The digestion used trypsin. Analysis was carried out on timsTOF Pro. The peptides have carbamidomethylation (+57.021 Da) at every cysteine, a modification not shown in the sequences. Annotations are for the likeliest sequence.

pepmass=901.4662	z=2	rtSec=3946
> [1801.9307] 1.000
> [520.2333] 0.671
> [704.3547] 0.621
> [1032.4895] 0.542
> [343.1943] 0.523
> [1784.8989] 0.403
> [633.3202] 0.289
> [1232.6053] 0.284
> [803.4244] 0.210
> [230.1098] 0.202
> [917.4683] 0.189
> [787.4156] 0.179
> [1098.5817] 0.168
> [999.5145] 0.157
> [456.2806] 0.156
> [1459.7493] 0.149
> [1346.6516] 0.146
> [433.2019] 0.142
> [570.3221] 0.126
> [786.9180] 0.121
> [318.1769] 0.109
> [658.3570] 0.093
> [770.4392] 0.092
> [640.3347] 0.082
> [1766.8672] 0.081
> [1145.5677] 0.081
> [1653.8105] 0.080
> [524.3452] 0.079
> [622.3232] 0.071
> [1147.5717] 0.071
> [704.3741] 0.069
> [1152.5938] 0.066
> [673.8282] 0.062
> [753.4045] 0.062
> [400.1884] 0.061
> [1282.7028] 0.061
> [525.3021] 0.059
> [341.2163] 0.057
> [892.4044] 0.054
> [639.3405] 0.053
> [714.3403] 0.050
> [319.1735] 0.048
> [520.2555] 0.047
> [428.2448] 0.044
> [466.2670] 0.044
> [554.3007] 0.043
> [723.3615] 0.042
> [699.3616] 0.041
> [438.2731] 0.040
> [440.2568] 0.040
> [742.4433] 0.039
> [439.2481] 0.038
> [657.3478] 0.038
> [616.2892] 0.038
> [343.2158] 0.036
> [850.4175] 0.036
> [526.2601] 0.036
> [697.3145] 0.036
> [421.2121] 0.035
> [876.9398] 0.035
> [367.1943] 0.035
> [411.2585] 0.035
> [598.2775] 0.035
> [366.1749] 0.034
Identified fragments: 318.1769 y3 +GNK, 433.2019 y4 +D, 520.2333 y5 +S, 633.3202 y6 +I, 704.3547 y7 +A, 803.4244 y8 +V, 917.4683 y9 +N, 1032.4895 y10 +D, 1145.5677 y11 +L, 1232.6053 y12 +S, 1346.6516 y13 +N, 673.8282 y13^2+, 1459.7493 y14 +L, 786.9180 y15^2+ +L, 230.1098 b2 +TQ, 343.1943 b3 +L, 456.2806 b4 +L, 570.3221 b5 +N, 657.3478 b6 +S, 770.4392 b7 +L, 999.5145 b9 +DN, 1098.5817 b10 +V, 1282.7028 b12 +AI, 616.2892 y6-NH3, 438.2731 b4-H2O, 439.2481 b4-NH3, 639.3405 b6-H2O, 640.3347 b6-NH3, 753.4045 b7-NH3, 1152.5938 b11-NH3, 742.4433 a7, 1801.9307 precursor, 341.2163 int. LLN, 787.4156 y15^2+ 13C
Putative IDs:
- TQLLNSLDNVAISDGNK: 0.99
PTMs: none | Molecular formula: C75H128N22O29 | Mass error: -2.2 ppm | Intensity explained: 78% | From protein: Alpha-2-macroglobulin-like (LOC113057408, A0A6P6LA25) | Observed mass: 1800.918 Da | Order not fixed by the main ion series: T1-Q2, G15-K17